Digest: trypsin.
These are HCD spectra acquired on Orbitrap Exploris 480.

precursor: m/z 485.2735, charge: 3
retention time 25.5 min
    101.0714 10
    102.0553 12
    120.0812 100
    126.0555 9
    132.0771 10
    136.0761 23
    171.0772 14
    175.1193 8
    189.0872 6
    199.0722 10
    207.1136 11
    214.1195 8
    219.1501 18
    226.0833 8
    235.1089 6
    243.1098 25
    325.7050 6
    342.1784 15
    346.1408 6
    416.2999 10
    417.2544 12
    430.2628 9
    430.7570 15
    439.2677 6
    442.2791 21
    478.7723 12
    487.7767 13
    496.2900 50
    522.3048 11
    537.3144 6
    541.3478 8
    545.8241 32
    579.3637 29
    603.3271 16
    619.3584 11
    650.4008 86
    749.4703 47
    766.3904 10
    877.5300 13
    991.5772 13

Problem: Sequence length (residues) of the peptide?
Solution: Its length is 12 residues.

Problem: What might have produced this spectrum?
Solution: ESFVNQVAYLRK, 0.90

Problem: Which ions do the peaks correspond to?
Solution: 101.07 = immonium Q; 102.06 = a1+; 120.08 = immonium F; 136.08 = immonium Y; 189.09 = a2+; 199.07 = b2-H2O+; 207.11 = int(SF-CO); 214.12 = int(VN); 235.11 = int(SF); 243.11 = int(NQ); 325.71 = y5++; 342.18 = int(VNQ); 346.14 = b3-H2O+; 416.30 = y3+; 430.76 = y7-NH3++; 439.27 = y7++; 487.78 = y8-NH3++; 496.29 = y8++; 537.31 = y9-NH3++; 545.82 = y9++; 579.36 = y4+; 619.36 = y10++; 650.40 = y5+; 749.47 = y6+; 877.53 = y7+; 991.58 = y8+

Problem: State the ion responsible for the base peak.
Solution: That's immonium F at m/z 120.0812, in other words the immonium ion of phenylalanine.

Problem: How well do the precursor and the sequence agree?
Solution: Calculated m/z: 485.2648; error: +18.0 ppm.

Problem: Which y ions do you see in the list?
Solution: y3, y4, y5, y6, y7, y8, y9 and y10.

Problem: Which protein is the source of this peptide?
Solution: Glutamate synthase domain-containing protein (DVU_0671, Q72EA7, Nitratidesulfovibrio vulgaris), residues 291 to 302.